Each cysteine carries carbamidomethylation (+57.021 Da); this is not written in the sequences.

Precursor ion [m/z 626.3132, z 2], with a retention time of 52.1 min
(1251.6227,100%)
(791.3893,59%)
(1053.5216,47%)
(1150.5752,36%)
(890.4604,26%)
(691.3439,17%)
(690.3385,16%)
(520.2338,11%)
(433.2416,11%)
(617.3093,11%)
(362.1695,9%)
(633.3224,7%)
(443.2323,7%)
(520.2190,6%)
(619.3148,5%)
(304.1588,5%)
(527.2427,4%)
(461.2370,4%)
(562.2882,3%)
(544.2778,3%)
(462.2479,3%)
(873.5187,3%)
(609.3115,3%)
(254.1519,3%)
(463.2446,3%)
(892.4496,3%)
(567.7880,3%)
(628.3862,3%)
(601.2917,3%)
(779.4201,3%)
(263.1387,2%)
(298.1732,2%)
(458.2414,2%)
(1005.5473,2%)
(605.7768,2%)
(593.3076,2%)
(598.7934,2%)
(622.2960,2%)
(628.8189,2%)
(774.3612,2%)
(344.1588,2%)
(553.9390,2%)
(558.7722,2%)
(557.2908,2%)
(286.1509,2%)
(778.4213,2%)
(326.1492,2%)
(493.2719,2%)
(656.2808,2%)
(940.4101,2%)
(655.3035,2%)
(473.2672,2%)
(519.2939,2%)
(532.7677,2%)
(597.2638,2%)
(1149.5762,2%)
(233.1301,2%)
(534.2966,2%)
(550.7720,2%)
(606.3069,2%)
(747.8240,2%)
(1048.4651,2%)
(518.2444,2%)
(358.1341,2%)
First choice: TPYVTGISEER 99%
Mods: none
Elemental formula: C54H86N14O20
Calculated mass: 1250.6143 Da
Precursor error: -1.9 ppm
Explained intensity: 77%
Bond coverage: 8 of 10
Observed mass: 1250.612 Da
Residues whose order the peaks leave open: S8-E9, E10-R11
Fragment ions: [(263.1387, "YV internal"), (286.1509, "y2-H2O+"), (304.1588, "y2+"), (344.1588, "b3-H2O+"), (362.1695, "b3+"), (433.2416, "a4+"), (443.2323, "b4-H2O+"), (461.2370, "b4+"), (520.2338, "y4+"), (544.2778, "b5-H2O+"), (562.2882, "b5+"), (601.2917, "b6-H2O+"), (617.3093, "parent-H2O++"), (619.3148, "b6+"), (633.3224, "y5+"), (690.3385, "y6+"), (774.3612, "y7-NH3+"), (791.3893, "y7+"), (890.4604, "y8+"), (1053.5216, "y9+"), (1150.5752, "y10+"), (1251.6227, "parent+")]

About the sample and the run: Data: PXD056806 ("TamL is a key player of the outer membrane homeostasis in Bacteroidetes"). Sample origin: Flavobacterium johnsoniae. Sample details: medium: CYE medium. The peptides result from digestion with trypsin. Tandem mass spectra were obtained on timsTOF Pro.